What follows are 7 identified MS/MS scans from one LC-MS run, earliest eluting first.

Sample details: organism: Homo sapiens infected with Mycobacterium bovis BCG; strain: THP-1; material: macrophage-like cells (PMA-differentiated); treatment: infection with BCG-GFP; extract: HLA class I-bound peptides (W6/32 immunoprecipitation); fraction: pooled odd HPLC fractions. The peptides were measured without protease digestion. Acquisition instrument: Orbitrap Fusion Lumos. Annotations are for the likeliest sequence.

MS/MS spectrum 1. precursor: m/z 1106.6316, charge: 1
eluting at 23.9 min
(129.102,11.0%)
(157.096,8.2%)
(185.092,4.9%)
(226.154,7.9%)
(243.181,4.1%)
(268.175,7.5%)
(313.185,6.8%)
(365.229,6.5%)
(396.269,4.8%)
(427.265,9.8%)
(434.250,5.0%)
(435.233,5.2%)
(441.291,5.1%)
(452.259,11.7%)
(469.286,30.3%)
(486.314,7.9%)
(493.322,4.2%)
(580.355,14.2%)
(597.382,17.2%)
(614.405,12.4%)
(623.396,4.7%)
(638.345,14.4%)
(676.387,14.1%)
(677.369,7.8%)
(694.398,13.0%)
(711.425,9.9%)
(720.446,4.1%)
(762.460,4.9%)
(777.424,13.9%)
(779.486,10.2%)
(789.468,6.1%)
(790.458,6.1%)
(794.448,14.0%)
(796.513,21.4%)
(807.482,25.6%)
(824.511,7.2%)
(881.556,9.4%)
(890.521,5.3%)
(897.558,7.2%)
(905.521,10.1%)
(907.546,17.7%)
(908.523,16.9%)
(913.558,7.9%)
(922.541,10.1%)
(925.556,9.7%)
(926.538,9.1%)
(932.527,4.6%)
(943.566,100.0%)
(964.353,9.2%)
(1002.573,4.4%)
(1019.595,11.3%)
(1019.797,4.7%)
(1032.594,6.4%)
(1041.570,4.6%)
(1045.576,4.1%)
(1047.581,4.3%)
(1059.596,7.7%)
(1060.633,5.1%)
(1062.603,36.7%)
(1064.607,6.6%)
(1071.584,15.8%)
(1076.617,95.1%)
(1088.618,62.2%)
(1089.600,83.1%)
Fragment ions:
y5	638.345
y6	794.448
y7	922.541
y8	1019.595
b2	185.092
b3	313.185
b4	469.286
b5	597.382
b6	711.425
b7	824.511
b8	925.556
y6-NH3	777.424
y7-NH3	905.521
y8-NH3	1002.573
b4-NH3	452.259
b5-NH3	580.355
b6-NH3	694.398
b7-NH3	807.482
b8-H2O	907.546
b8-NH3	908.523
a2	157.096
a4	441.291
a7	796.513
a8	897.558
prec-H2O	1088.618
prec-NH3	1089.600
int(PK)	226.154
ID: SPKRKNITY
Chance of being right: 99%

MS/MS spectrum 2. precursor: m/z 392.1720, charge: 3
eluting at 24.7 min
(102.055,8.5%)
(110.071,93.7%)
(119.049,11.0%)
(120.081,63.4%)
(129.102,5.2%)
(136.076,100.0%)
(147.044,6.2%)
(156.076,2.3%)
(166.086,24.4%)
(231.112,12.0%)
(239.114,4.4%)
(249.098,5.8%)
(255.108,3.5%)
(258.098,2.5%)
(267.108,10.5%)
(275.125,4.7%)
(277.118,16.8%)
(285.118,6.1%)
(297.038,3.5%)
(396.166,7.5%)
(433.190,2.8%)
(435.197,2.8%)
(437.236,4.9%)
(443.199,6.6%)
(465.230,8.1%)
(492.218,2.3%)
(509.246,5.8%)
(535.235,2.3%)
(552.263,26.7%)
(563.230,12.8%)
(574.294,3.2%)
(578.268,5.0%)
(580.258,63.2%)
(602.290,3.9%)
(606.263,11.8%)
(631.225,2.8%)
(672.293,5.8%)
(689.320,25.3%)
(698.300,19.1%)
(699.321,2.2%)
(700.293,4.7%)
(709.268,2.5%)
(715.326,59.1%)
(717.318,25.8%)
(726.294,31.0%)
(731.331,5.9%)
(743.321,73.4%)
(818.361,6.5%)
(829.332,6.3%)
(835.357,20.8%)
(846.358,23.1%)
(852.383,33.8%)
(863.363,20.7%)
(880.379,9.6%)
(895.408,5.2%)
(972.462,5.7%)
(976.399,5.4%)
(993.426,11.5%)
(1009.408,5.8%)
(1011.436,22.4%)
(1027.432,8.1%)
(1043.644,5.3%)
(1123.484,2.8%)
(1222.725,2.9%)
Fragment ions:
y1	166.086
y8	1011.436
b3	435.197
b4	492.218
b5	606.263
b6	743.321
b7	880.379
y2-H2O	277.118
y8-H2O	993.426
b6-NH3	726.294
a5	578.268
a6	715.326
a7	852.383
int(HE-CO)	239.114
int(HE-H2O)	249.098
int(HE)	267.108
int(HH)	275.125
int(DRGN)	443.199
int(RGNH)	465.230
E immonium	102.055
H immonium	110.071
F immonium	120.081
Y immonium	136.076
ID: YDRGNHHEF
Chance of being right: 99%

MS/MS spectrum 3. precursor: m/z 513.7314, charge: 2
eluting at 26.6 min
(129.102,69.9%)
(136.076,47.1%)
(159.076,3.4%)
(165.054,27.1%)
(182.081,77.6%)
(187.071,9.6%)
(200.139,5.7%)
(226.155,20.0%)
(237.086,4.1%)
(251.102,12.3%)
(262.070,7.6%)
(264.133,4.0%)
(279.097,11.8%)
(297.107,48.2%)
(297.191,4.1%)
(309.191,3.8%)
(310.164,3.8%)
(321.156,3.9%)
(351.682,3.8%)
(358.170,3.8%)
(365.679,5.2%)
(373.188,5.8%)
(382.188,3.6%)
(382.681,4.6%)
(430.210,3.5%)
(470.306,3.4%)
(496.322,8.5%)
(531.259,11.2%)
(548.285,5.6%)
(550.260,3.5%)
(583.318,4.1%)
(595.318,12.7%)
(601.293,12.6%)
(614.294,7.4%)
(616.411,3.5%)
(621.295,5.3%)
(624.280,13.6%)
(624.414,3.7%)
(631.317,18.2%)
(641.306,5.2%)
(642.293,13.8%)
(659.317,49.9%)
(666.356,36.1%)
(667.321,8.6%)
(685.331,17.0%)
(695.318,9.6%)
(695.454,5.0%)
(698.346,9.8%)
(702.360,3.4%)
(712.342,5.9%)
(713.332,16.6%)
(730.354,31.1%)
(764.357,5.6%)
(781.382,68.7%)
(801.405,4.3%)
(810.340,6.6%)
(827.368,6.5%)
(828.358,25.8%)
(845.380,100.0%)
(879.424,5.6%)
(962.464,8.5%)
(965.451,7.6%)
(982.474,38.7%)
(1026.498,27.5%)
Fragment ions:
y1	182.081
y2	297.107
y8	879.424
b3	373.188
b4	430.210
b5	531.259
b6	659.317
b7	730.354
b7²⁺	365.679
b8	845.380
y2-H2O	279.097
y7-H2O	764.357
y7-H2O²⁺	382.681
b3-CH4SO	309.191
b6-CH4SO	595.318
b6-H2O	641.306
b6-NH3	642.293
b6-H2O²⁺	321.156
b7-CH4SO	666.356
b7-H2O	712.342
b7-NH3	713.332
b8-CH4SO	781.382
b8-H2O	827.368
b8-NH3	828.358
a6	631.317
a7	702.360
int(GT)	159.076
int(AD)	187.071
int(PK)	226.155
int(GTQA)	358.170
int(PKGTQA)	583.318
Y immonium	136.076
ID: M(+15.99)PKGTQADY
Chance of being right: 99%

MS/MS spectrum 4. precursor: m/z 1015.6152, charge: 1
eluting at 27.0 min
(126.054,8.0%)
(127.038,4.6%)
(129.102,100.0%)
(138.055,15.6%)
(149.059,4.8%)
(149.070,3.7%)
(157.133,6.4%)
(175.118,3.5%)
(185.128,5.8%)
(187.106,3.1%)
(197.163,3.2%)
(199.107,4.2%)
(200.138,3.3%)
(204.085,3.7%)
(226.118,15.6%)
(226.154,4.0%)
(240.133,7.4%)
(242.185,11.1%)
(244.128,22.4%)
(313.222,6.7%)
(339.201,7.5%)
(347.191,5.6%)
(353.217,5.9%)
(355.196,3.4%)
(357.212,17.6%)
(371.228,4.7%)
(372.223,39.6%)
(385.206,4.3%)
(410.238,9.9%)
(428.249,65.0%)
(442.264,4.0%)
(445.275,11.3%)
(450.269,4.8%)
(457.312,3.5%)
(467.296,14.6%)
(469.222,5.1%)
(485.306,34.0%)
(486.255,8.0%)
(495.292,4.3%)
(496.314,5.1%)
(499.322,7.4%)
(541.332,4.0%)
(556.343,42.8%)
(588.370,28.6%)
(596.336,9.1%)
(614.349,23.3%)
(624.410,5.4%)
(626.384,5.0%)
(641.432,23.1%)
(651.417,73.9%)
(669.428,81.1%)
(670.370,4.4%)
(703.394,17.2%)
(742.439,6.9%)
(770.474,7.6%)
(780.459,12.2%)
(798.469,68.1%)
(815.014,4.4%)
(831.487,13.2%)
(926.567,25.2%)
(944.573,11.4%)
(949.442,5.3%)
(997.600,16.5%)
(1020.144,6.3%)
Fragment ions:
y3	347.191
y5	588.370
y6	703.394
y7	831.487
y8	944.573
b2	185.128
b3	313.222
b4	428.249
b5	556.343
b6	669.428
b7	798.469
b8	926.567
y2-H2O	200.138
y4-H2O	442.264
b4-H2O	410.238
b6-H2O	651.417
b7-H2O	780.459
a2	157.133
a6	641.432
a7	770.474
prec-H2O	997.600
int(LK)	242.185
int(KD)	244.128
int(KIE-H2O)	353.217
int(LKD)	357.212
int(KIE)	371.228
int(KDK)	372.223
int(LKDK)	485.306
int(DKIE)	486.255
int(KIEK)	499.322
ID: ALKDKIEKA
Chance of being right: 98%

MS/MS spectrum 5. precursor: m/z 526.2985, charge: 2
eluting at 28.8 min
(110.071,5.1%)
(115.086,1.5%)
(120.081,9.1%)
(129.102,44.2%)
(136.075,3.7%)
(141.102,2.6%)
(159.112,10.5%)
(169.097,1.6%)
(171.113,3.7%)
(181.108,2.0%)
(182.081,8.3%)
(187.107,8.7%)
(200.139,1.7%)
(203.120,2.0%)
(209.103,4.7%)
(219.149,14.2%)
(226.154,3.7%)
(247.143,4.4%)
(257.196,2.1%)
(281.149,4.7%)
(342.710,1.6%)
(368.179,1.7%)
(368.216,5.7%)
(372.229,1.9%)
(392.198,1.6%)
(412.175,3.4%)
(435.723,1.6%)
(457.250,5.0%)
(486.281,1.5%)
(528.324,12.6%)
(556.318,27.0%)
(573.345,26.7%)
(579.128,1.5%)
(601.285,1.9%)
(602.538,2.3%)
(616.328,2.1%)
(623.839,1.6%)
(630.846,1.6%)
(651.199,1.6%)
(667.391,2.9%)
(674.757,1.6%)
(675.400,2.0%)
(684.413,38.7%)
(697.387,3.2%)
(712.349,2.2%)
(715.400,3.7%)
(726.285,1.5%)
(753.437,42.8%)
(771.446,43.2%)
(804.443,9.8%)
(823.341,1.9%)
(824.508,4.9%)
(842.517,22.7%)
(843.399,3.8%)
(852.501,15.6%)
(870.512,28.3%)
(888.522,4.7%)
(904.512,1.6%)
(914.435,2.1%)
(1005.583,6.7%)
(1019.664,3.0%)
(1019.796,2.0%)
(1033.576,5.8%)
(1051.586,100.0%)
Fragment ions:
y1	182.081
y2	281.149
y3	368.179
b4	457.250
b5	556.318
b6	684.413
b6²⁺	342.710
b7	771.446
b8	870.512
b6-NH3	667.391
b7-H2O	753.437
b8-H2O	852.501
a5	528.324
a8	842.517
prec	1051.586
Y immonium	136.075
ID: RVSNVKSVY
Chance of being right: 90%

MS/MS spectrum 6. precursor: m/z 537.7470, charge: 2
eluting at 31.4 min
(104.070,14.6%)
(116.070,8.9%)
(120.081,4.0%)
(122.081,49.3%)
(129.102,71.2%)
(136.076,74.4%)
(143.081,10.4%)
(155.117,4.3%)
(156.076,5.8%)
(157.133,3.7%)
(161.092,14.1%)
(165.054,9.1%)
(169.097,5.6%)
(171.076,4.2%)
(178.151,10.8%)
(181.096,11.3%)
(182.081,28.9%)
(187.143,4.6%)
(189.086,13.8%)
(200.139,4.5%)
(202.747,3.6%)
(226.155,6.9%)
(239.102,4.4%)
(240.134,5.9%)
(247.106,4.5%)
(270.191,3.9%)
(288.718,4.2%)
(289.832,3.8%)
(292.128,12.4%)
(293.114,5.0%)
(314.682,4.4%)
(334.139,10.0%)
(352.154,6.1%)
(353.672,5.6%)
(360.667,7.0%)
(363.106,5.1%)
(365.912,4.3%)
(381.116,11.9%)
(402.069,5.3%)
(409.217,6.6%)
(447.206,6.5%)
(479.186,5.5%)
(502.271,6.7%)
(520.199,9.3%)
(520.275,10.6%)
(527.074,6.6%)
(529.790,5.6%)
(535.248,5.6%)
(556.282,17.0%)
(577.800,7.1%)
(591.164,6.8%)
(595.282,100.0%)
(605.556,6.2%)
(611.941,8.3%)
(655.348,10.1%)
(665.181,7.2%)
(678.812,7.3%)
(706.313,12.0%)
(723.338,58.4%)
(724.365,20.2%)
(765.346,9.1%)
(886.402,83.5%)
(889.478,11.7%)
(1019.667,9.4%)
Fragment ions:
y1	182.081
y3	409.217
y5	595.282
y6	723.338
y7	886.402
b2	189.086
b3	352.154
b8²⁺	447.206
y6-NH3	706.313
b2-H2O	171.076
b3-H2O	334.139
b5-NH3	520.199
a2	161.092
int(YQ)	292.128
Y immonium	136.076
ID: STYQGERAY
Chance of being right: 95%

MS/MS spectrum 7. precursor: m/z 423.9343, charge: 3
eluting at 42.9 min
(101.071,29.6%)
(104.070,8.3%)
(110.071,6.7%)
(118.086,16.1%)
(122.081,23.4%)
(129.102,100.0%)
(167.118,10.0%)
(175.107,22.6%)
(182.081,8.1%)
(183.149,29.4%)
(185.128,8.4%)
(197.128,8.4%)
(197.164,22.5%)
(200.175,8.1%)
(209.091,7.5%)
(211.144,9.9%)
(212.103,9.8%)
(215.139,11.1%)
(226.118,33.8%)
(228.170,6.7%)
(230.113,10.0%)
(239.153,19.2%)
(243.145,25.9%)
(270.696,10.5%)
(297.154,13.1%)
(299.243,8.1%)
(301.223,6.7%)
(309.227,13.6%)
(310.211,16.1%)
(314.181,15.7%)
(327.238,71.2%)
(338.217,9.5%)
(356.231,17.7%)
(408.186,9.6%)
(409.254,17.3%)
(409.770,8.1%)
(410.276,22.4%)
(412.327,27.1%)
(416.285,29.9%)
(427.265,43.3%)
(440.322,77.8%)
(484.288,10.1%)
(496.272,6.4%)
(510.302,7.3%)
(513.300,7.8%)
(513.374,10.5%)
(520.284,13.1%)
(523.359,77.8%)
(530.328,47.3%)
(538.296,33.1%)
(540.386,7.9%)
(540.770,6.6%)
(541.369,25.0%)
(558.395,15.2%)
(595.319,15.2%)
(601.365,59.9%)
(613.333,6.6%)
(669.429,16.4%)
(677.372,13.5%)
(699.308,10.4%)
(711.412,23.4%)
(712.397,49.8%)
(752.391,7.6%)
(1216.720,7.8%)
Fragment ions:
y1	118.086
y2	175.107
y4	416.285
y5	530.328
y6	601.365
b2	228.170
b3	327.238
b4	440.322
b5	541.369
b6	669.429
y5-NH3	513.300
y7-NH3	712.397
b2-NH3	211.144
b3-H2O	309.227
b3-NH3	310.211
b5-H2O	523.359
a2	200.175
a3	299.243
a4	412.327
a5	513.374
int(LT-H2O)	197.128
int(TQ-H2O)	212.103
int(LT)	215.139
int(TQ)	230.113
int(NK)	243.145
int(ANK)	314.181
int(NKL)	356.231
int(ANKL)	427.265
Q immonium	101.071
ID: KVVLTQANKLGV
Chance of being right: 99%